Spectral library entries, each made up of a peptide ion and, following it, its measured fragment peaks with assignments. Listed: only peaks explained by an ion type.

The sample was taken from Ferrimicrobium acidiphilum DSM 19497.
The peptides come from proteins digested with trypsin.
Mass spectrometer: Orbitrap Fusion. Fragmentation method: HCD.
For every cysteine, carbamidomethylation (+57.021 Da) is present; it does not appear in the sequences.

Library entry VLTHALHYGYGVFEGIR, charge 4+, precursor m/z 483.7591
175.119 13 y(1)
185.165 9 a(2)
213.159 5 b(2)
221.093 4 internal-YG
249.123 7 internal-FE-CO
277.120 6 internal-FE
311.171 11 y(5)++
345.225 71 y(3)
456.259 14 y(4)-H2O
474.268 62 y(4)
496.772 14 b(9)++
578.303 18 b(10)++
597.807 6 b(11)-H2O++
606.814 100 b(11)++
621.340 44 y(5)
656.352 17 b(12)++
656.851 18 b(12)++ isotope
729.879 4 b(13)++
772.451 13 b(7)
777.419 4 y(7)
992.532 6 b(9)
1212.615 13 b(11)
Reliability: 99%

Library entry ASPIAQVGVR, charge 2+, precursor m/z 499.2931
131.081 6 a(2)
159.076 6 b(2)
175.119 3 y(1)
183.149 38 internal-PI-CO
185.092 1 internal-SP
211.144 18 internal-PI
238.119 5 b(3)-H2O
256.130 2 b(3)
274.188 1 y(2)
282.182 5 internal-PIA
331.209 9 y(3)
341.219 2 a(4)
369.214 2 b(4)
371.732 1 y(7)++
410.240 3 internal-PIAQ
411.748 1 y(8)-NH3++
412.253 1 a(5)
420.259 75 y(8)++
430.278 9 y(4)
440.251 1 b(5)
463.776 2 y(9)++
509.309 2 internal-PIAQV
541.311 2 y(5)-NH3
558.337 18 y(5)
612.349 2 y(6)-NH3
629.373 100 y(6)
742.457 29 y(7)
839.510 27 y(8)
Reliability: 99%